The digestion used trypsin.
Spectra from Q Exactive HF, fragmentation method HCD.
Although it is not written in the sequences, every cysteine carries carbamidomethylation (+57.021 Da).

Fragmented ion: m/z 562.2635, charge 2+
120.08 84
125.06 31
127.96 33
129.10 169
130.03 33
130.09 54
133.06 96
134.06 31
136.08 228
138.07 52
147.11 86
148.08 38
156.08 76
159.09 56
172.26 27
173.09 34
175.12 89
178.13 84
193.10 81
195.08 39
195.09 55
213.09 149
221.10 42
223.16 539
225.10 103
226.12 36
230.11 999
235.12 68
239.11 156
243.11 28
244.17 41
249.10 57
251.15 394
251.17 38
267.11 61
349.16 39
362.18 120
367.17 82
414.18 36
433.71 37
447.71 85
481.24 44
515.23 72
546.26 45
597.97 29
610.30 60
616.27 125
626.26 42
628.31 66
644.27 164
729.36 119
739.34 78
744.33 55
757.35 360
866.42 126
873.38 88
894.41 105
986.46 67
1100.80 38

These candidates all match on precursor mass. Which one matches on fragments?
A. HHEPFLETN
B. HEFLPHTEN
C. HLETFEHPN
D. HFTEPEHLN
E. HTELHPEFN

The peptide is HLETFEHPN (C). How many b and y ions does each candidate match? 2 for A, 4 for B, 12 for C, 3 for D and 3 for E.

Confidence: 99%
Explained peaks: Imm-F (120.08), y1 (133.06), y2-NH3 (213.09), a2 (223.16), y2 (230.11), internal HP (235.12), internal EH-H2O (249.10), b2 (251.15), internal EH (267.11), y3-H2O (349.16), b3-H2O (362.18), y3 (367.17), internal FEH (414.18), b7(2+) (447.71), b4 (481.24), internal TFEH (515.23), b5-H2O (610.30), y5-NH3 (626.26), b5 (628.31), a6 (729.36), b6-H2O (739.34), y6 (744.33), b6 (757.35), a7 (866.42), y7 (873.38), b7 (894.41), y8 (986.46)